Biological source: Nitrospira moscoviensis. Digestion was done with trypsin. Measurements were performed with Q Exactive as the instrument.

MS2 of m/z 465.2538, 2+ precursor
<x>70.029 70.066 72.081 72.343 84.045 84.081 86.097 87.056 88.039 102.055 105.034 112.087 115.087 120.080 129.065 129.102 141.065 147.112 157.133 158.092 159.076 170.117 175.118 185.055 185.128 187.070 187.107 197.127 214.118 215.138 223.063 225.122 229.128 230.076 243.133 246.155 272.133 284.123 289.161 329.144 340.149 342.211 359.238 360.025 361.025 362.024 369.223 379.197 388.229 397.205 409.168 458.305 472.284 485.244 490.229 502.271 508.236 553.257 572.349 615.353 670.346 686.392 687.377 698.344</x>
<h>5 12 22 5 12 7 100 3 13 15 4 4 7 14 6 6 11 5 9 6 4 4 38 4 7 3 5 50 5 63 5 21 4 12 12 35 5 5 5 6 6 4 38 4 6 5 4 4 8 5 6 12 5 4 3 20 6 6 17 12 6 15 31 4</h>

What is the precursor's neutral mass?
The calculation (m/z − 1.00728) × 2 returns 928.493 Da.

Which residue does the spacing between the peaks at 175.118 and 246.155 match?
Observed 71.037, residue mass 71.037, matched to alanine (A).

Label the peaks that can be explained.
72.081 imm V; 84.045 imm E-H2O; 86.097 imm L/I; 87.056 imm N; 88.039 imm D; 102.055 a1; 112.087 imm R-NH3; 157.133 int IA-CO; 158.092 y1-NH3; 175.118 y1; 185.128 int IA; 214.118 int NV; 215.138 a2; 225.122 b2-H2O; 229.128 y2-NH3; 230.076 int DN; 243.133 b2; 246.155 y2; 329.144 int DNV; 340.149 b3-H2O; 342.211 y3-NH3; 359.238 y3; 458.305 y4; 553.257 b5-H2O; 572.349 y5; 670.346 y6-NH3; 687.377 y6

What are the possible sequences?
  ELDNVIAR - near certain
Another precursor seems to contribute: ELALNVNR/2 at m/z 464.76, with 289.161 y2; 388.229 y3; 502.271 y4; 615.353 y5; 686.392 y6